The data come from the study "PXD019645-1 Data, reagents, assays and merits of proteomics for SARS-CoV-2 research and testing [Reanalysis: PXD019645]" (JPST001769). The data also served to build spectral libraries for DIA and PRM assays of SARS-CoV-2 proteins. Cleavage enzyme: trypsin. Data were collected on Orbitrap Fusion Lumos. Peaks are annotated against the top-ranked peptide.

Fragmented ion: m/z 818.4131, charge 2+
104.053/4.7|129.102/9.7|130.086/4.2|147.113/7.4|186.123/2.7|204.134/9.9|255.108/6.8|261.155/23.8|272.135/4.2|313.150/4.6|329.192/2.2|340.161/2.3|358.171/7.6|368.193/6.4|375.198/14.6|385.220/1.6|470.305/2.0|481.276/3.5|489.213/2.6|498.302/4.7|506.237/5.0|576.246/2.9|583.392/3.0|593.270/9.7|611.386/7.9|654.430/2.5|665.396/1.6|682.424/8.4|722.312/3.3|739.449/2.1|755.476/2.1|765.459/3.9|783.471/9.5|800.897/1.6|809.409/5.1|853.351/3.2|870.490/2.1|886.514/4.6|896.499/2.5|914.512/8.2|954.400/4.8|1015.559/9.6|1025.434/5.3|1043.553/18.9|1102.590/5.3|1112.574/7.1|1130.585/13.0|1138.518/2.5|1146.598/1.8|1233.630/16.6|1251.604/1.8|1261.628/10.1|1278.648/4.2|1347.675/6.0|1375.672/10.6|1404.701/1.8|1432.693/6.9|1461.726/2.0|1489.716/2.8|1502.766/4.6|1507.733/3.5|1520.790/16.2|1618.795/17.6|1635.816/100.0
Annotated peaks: y1 at 147.113 | y2 at 204.134 | y3 at 261.155 | y4 at 375.198 | y5 at 506.237 | y6 at 593.270 | y7 at 722.312 | y8 at 853.351 | y9 at 954.400 | y10 at 1025.434 | y11 at 1138.518 | y12 at 1251.604 | y14 at 1520.790 | b2 at 272.135 | b3 at 385.220 | b4 at 498.302 | b5 at 611.386 | b6 at 682.424 | b7 at 783.471 | b8 at 914.512 | b9 at 1043.553 | b10 at 1130.585 | b11 at 1261.628 | b12 at 1375.672 | b13 at 1432.693 | b14 at 1489.716 | y1-H2O at 129.102 | y1-NH3 at 130.086 | y2-H2O at 186.123 | y4-NH3 at 358.171 | y5-NH3 at 489.213 | y6-NH3 at 576.246 | b2-NH3 at 255.108 | b3-NH3 at 368.193 | b4-NH3 at 481.276 | b6-NH3 at 665.396 | b7-H2O at 765.459 | b8-H2O at 896.499 | b10-H2O at 1112.574 | a4 at 470.305 | a5 at 583.392 | a6 at 654.430 | a7 at 755.476 | a8 at 886.514 | a9 at 1015.559 | a10 at 1102.590 | a11 at 1233.630 | a12 at 1347.675 | a13 at 1404.701 | a14 at 1461.726 | precursor-H2O^2 at 809.409 | precursor at 1635.816 | M immonium at 104.053
Hits: {"DRLLLATMESMNGGK": "99%"}
Modifications: none; Calculated monoisotopic mass: 1634.8120 Da; Backbone bonds with an ion: 14 of 14; Order taken from the database: none